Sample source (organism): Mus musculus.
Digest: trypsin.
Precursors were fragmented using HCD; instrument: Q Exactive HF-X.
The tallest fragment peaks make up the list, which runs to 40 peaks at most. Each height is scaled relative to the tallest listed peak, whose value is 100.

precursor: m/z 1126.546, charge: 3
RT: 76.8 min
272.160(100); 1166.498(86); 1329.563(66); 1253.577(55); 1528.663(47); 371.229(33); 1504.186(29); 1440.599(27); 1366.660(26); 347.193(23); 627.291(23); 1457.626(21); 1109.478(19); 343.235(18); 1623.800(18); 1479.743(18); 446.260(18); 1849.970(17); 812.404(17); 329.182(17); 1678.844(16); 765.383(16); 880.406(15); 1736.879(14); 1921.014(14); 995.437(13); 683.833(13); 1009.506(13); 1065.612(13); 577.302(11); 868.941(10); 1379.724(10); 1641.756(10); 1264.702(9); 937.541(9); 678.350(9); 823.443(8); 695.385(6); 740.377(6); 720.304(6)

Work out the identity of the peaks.
347.193  y3 +EAK
446.260  y4 +V
577.302  y5 +M
678.350  y6 +T
765.383  y7 +S
880.406  y8 +D
995.437  y9 +D
1109.478  y10 +N
1166.498  y11 +G
1329.563  y12 +Y
1457.626  y13 +Q
1528.663  y14 +A
1641.756  y15 +L
1504.186  y27++
272.160  b3 +SAL
371.229  b4 +V
937.541  b9
1065.612  b10 +Q
1264.702  b12 +QA
1379.724  b13 +D
1623.800  b15 +ED
812.404  b15++
1736.879  b16 +L
868.941  b16++
1849.970  b17 +L
1921.014  b18 +A
329.182  y3-H2O
1440.599  y13-NH3
720.304  y13-H2O++
343.235  a4
695.385  internal PAERLQ

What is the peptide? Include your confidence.
1) SALVPAERLQQADEDLLAQYGNDDSTMVEAK [99%]